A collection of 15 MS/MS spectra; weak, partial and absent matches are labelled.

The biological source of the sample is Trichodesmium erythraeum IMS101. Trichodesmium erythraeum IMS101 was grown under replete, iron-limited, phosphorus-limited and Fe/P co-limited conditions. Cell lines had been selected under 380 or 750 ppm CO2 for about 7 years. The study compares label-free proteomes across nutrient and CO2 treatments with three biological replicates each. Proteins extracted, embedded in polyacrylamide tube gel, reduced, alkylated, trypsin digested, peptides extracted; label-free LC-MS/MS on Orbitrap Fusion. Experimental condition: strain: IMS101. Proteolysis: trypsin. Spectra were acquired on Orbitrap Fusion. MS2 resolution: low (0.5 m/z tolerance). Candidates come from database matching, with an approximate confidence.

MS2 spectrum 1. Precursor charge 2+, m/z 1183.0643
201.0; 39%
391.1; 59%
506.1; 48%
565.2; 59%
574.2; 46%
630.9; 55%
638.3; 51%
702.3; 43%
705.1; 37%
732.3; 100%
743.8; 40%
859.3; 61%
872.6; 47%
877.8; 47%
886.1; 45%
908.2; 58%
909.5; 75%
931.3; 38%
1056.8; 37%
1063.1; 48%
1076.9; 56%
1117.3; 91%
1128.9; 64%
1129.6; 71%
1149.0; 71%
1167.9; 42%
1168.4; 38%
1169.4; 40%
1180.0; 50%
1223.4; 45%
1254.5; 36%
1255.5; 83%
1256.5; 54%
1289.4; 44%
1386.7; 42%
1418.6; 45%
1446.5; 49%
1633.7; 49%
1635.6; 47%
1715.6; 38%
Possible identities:
- KFDELVESYSGSDLTEYNLR: highly likely, 90%
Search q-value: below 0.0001; Protein: NAD(P)H-quinone oxidoreductase subunit M (ndhM, Q110L9); Precursor neutral mass: 2364.114 Da; Residues whose order the peaks leave open: K1-D3, E4-V6, E7-Y9, S10-G11, S12-E16, Y17-R20
Assigned peaks: b3 391.1, y4 565.2, b6 732.3, b8-NH3 931.3, y11 1254.5, b11 1255.5, b11 isotope 1256.5, y14 1633.7

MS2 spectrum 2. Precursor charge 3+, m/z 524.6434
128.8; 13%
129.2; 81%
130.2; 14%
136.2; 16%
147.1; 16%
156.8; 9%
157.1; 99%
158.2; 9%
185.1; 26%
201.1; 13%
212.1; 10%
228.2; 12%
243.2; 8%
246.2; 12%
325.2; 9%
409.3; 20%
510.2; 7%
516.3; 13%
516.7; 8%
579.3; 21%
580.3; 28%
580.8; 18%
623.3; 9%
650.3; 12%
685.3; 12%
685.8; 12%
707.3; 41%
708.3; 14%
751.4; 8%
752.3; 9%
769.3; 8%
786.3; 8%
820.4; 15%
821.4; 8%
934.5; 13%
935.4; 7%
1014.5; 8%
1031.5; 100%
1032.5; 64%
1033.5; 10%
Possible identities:
- ALEVKPNLGAGIYVK: almost certain, 99%
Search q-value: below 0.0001; Protein: TPR repeat (Tery_4723, Q10VN9); Precursor neutral mass: 1570.908 Da; Residues whose order the peaks leave open: E3-V4, G11-I12
Assigned peaks: y1-H2O 129.2, imm(Y) 136.2, y1 147.1, a2 157.1, b2 185.1, y2-H2O 228.2, y2 246.2, y3 409.3, y10 2+ 516.3, y5 579.3, y11 2+ 580.3, y6 650.3, y13-H2O 2+ 685.3, y7 707.3, y7 isotope 708.3, y14 2+ 751.4, b7 752.3, y8 820.4, y8 isotope 821.4, y9 934.5, y9 isotope 935.4, y10-NH3 1014.5, y10 1031.5, y10 isotope 1032.5

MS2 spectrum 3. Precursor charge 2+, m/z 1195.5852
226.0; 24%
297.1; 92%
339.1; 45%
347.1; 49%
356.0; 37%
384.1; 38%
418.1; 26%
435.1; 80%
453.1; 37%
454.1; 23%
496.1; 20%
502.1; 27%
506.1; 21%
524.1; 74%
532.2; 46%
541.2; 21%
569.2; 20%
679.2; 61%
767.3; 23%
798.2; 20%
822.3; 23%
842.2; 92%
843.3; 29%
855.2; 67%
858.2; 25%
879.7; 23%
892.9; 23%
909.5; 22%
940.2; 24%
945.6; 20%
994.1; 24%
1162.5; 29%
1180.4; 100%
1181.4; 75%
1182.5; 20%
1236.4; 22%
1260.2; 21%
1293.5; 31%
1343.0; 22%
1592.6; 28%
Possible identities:
- [Gln->pyro-Glu]-QGQSSAQQGLELPQIYFNAAEK: almost certain, 99%
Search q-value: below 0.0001; Precursor neutral mass: 2389.156 Da; Residues whose order the peaks leave open: Q1-Q3, S5-Q8, L10-E11, P13-I15, A20-K22
Assigned peaks: b3 297.1, y3 347.1, a4 356.0, b4 384.1, y4 418.1, b5-H2O 453.1, b6-H2O 524.1, y5 532.2, y6 679.2, b8 798.2, y7 842.2, y7 isotope 843.3, b9 855.2, a10 940.2, y10-H2O 1162.5, y10 1180.4, y10 isotope 1181.4, y11 1293.5, y14 1592.6

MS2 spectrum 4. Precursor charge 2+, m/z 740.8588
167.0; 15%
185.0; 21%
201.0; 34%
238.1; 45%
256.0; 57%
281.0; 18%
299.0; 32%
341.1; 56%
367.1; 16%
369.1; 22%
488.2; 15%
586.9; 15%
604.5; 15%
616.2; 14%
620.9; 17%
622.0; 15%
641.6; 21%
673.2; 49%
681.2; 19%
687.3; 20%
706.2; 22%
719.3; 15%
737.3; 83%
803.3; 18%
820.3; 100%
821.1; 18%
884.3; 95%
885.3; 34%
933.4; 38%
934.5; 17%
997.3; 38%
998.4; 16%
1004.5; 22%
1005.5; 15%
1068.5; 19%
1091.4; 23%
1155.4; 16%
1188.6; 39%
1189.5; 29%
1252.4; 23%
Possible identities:
- VEPSAIFGTQM[Oxidation]ER: almost certain, 99%
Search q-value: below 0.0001; Protein: Light-independent protochlorophyllide reductase subunit B (chlB, Q10Y17); Precursor neutral mass: 1479.703 Da; Residues whose order the peaks leave open: V1-E2, G8-R13
Assigned peaks: a2 201.0, y6 2+ 369.1, y6-H2O 719.3, y6 737.3, y7 884.3, y7 isotope 885.3, y8 997.3, y8 isotope 998.4, y9 1068.5, y10 1155.4, y11 1252.4

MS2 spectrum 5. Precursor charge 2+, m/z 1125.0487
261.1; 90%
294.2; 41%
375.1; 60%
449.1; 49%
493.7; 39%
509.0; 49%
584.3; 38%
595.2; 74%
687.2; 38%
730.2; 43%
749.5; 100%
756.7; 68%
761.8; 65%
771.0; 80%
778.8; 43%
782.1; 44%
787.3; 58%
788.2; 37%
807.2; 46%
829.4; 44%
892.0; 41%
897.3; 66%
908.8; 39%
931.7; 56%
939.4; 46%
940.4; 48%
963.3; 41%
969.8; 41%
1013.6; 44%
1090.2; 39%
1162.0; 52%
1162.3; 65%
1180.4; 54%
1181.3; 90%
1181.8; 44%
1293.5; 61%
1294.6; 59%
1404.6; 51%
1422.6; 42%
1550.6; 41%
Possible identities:
- M[Oxidation]LNPNLEQIQLNTEEYQR: highly likely, 90%
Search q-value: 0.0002; Protein: UBA/THIF-type NAD/FAD binding fold (Tery_1108, Q116V2); Precursor neutral mass: 2248.083 Da; Residues whose order the peaks leave open: M1-L2, P4-L6, E7-Q8, Q10-L11, N12-E14, E15-R18
Assigned peaks: b2 261.1, b3 375.1, y4 595.2, y7 939.4, y9 1180.4, y10 1293.5, y10 isotope 1294.6, y12 1550.6

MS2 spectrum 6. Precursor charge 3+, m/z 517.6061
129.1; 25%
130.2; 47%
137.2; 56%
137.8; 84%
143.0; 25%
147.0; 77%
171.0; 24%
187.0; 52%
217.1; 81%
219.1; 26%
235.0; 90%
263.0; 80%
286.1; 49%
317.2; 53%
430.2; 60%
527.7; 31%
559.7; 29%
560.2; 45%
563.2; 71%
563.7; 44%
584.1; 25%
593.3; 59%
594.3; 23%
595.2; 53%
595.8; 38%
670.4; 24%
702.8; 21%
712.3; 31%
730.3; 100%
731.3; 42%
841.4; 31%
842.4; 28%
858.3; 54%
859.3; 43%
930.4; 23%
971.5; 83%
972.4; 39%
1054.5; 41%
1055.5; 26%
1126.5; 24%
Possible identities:
- FDVAM[Oxidation]LQHYLGIK: almost certain, 99%
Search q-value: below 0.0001; Protein: 3'-5' exonuclease (Tery_1621, Q115C4); Precursor neutral mass: 1549.796 Da; Residues whose order the peaks leave open: F1-D2, G11-I12
Assigned peaks: y1-H2O 129.1, y1 147.0, a2 235.0, b2 263.0, y3 317.2, y4 430.2, y9 2+ 560.2, y5 593.3, y5 isotope 594.3, y10 2+ 595.2, b12 2+ or y12 2+ 702.8, y6 730.3, y6 isotope 731.3, y7 858.3, a8 930.4, y8 971.5, y8 isotope 972.4

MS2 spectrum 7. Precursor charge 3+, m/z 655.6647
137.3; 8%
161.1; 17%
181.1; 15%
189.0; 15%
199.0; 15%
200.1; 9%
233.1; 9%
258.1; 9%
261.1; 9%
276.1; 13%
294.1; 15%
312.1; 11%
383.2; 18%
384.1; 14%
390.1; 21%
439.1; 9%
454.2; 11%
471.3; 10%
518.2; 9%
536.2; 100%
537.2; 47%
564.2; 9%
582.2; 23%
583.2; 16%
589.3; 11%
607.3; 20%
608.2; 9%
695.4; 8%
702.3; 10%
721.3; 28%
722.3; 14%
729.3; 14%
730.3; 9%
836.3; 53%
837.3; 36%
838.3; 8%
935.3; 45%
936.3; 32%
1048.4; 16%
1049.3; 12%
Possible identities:
- GMFPTIAAQIVDNAPYEK: almost certain, 99%
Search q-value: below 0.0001; Protein: Photosystem II extrinsic protein U (psbU, Q10VH7); Precursor neutral mass: 1963.972 Da; Residues whose order the peaks leave open: G1-M2, F3-Q9, E17-K18
Assigned peaks: a2 161.1, b2 189.0, y2-H2O 258.1, y2 276.1, y3 439.1, y4-H2O 518.2, y4 536.2, y4 isotope 537.2, y5-H2O or y10 2+ 589.3, y5 607.3, y5 isotope 608.2, y6 721.3, y6 isotope 722.3, y7 836.3, y7 isotope 837.3, y8 935.3, y8 isotope 936.3, y9 1048.4, y9 isotope 1049.3

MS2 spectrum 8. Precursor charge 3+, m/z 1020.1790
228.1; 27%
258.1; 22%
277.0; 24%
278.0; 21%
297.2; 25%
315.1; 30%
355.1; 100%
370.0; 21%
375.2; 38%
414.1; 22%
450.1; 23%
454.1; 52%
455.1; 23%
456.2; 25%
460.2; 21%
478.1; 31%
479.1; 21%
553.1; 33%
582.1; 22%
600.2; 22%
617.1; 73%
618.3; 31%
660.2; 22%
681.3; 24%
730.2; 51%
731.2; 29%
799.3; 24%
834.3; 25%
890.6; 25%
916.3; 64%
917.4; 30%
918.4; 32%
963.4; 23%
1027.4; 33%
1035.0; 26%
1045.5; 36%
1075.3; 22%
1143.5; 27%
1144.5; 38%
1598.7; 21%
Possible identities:
- VTNYVQEQITNATPEQVVQWINQGNGK: highly likely, 90%
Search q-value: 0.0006; Protein: 3'(2'),5'-bisphosphate nucleotidase (Tery_1792, Q114M3); Precursor neutral mass: 3057.515 Da; Residues whose order the peaks leave open: V1-N3, V5-E7, Q8-I9, T10-A12, P14-V17, V18-Q19, N22-Q23, G24-K27
Assigned peaks: b3 315.1, y4 375.2, a4 450.1, b4-H2O 460.2, b4 478.1, y6-NH3 600.2, y6 617.1, y6 isotope 618.3, b12 2+ 681.3, y7 730.2, y7 isotope 731.2, y14 2+ 799.3, b7 834.3, y8 916.3, y8 isotope 917.4, y9-NH3 1027.4, b9 1075.3, y10 1143.5

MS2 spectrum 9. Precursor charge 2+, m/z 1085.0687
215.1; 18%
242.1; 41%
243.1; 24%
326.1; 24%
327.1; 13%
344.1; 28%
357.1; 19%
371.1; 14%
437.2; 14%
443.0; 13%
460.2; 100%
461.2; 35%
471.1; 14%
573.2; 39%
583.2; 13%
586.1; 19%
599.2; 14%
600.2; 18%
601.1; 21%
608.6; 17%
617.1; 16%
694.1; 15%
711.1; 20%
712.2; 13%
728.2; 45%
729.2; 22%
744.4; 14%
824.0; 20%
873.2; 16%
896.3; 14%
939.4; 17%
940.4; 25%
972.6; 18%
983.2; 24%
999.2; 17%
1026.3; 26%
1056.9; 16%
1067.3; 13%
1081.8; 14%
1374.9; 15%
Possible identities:
- IETIEVTDNTNPGLVIPSEK: highly likely, 90%
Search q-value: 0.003; Protein: Peptidase-like (Tery_2814, Q110T4); Precursor neutral mass: 2168.123 Da; Residues whose order the peaks leave open: I1-E2, I4-E5, V6-N11, P12-V15, P17-K20
Assigned peaks: a2 215.1, b2 243.1, b3-H2O 326.1, b3 344.1, y4 460.2, y4 isotope 461.2, y5 573.2, b5 586.1, y9 939.4

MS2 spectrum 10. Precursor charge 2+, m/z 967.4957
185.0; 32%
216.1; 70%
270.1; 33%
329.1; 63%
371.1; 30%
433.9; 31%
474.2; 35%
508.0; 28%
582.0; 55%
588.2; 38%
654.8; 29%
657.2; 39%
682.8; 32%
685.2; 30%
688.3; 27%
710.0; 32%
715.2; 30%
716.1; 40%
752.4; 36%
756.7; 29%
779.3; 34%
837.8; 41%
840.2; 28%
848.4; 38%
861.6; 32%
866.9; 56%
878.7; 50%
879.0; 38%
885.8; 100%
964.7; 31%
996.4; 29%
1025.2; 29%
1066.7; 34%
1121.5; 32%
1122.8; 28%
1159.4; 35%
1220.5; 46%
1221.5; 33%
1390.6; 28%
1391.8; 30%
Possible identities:
- SQLANSIVC[Carbamidomethyl]IC[Carbamidomethyl]SQNLVK: highly likely, 90%
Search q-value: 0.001; Protein: Twitching motility protein (Tery_1747, Q114R7); Precursor neutral mass: 1932.977 Da; Residues whose order the peaks leave open: S1-Q2, A4-I7, C9-I10, S12-K17
Assigned peaks: b2 216.1, b3 329.1, y6 688.3, y7 848.4, y9 1121.5, y10 1220.5, y10 isotope 1221.5

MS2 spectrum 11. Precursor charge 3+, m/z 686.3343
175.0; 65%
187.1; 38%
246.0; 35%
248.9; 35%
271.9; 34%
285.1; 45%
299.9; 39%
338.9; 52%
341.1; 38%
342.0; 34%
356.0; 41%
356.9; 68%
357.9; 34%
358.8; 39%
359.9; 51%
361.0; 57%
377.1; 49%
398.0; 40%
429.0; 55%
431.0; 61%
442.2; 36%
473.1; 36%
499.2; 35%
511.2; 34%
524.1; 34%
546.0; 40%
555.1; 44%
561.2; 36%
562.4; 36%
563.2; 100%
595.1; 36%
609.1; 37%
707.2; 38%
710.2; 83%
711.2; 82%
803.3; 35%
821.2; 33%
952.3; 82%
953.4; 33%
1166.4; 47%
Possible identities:
- MNFQSVIATLNQFWSDR: almost certain, 99%
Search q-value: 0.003; Protein: Glycine--tRNA ligase alpha subunit (glyQ, Q10XW9); Precursor neutral mass: 2055.981 Da; Residues whose order the peaks leave open: M1-N2, F3-V6, I7-A8, T9-L10, N11-Q12, S15-D16
Assigned peaks: y1 175.0, b2 246.0, y3 377.1, y4 563.2, b6 707.2, y5 710.2, y7 952.3, y7 isotope 953.4, y9 1166.4

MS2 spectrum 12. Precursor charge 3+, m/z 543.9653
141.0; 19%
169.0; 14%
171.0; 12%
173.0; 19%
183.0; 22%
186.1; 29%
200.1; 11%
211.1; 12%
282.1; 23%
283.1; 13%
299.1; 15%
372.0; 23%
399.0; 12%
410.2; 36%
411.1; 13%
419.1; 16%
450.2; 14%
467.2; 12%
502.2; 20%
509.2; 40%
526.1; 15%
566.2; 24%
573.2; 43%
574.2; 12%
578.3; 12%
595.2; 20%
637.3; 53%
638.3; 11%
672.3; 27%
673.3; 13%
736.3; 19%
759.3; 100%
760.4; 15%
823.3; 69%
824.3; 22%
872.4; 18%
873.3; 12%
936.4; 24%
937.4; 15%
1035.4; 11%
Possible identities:
- ANPLAQVLSVAM[Oxidation]MLR: more likely than not, 80%
- ANPLAQVLSVAMM[Oxidation]LR: less likely, 15%
Protein: 3-isopropylmalate dehydrogenase (leuB, Q10WI3); Precursor neutral mass: 1628.874 Da
Assigned peaks for the leading candidate: b2-NH3 169.0, b2 186.1, y3 419.1, b5-NH3 450.2, b5 467.2, y9-H2O 2+ 509.2, y4 566.2, y10-H2O 2+ 573.2, b6-NH3 578.3, b6 595.2, y5 637.3, y5 isotope 638.3, b13 2+ 672.3, y6 736.3, y7 823.3, y7 isotope 824.3, y8 936.4, y8 isotope 937.4, y9 1035.4

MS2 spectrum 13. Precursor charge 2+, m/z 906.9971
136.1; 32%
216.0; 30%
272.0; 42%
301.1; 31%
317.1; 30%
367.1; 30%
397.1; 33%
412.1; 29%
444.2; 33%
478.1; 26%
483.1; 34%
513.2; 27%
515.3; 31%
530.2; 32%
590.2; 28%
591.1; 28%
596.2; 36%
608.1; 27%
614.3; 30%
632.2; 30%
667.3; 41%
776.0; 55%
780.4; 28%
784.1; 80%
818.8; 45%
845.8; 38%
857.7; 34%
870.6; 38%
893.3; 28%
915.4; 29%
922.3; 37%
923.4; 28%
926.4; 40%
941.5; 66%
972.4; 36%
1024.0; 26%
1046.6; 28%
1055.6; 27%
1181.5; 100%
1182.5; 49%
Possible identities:
- TGGITTTPGTPQWALAIK: highly likely, 90%
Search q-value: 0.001; Protein: Uncharacterized protein (Tery_3160, Q10ZN6); Precursor neutral mass: 1811.980 Da; Residues whose order the peaks leave open: T1-G3, I4-T7, P8-T10, P11-W13, L15-K18
Assigned peaks: b3 216.0, a4 301.1, b5-H2O 412.1, y4 444.2, b6-H2O 513.2, y5 515.3, b7-H2O 614.3, b7 632.2, y8 926.4, y11 1181.5, y11 isotope 1182.5

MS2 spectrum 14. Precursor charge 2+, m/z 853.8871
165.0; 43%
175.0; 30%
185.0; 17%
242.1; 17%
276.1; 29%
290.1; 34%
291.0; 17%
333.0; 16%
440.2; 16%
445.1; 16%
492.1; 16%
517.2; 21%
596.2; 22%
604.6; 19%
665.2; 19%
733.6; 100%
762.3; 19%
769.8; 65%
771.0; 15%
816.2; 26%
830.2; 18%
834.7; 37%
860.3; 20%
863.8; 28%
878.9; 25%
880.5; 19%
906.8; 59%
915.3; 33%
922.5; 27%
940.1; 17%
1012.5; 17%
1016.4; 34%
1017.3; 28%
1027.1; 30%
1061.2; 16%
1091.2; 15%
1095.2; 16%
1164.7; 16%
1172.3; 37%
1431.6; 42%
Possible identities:
- FQGSDGVTSFIYDDR: almost certain, 99%
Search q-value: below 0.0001; Protein: GUN4-like (Tery_3350, Q10Z72); Precursor neutral mass: 1705.760 Da; Residues whose order the peaks leave open: F1-Q2, S4-D5, G6-V7, S9-D13
Assigned peaks: y1 175.0, b2 276.1, y2 290.1, b3 333.0, b5-H2O 517.2, y7 915.3, y8 1016.4, y8 isotope 1017.3, y10 1172.3, y13 1431.6

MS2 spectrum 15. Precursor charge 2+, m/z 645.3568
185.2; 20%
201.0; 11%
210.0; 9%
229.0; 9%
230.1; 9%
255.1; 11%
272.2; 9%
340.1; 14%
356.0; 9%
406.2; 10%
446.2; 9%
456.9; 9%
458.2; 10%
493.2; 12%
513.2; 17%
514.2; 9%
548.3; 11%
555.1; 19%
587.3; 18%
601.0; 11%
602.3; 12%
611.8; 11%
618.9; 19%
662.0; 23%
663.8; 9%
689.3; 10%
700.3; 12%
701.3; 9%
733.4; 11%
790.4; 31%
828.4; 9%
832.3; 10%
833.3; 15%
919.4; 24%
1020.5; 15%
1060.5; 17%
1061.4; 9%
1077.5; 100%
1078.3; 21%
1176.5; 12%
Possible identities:
- IVGTETNITVSR: almost certain, 99%
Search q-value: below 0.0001; Protein: Uncharacterized protein (Tery_0492, Q118X6); Precursor neutral mass: 1288.699 Da; Residues whose order the peaks leave open: N7-I8, T9-R12
Assigned peaks: a2 185.2, y6 689.3, y7 790.4, b8 828.4, y8 919.4, y9 1020.5, y10-NH3 1060.5, y10-NH3 isotope 1061.4, y10 1077.5, y10 isotope 1078.3, y11 1176.5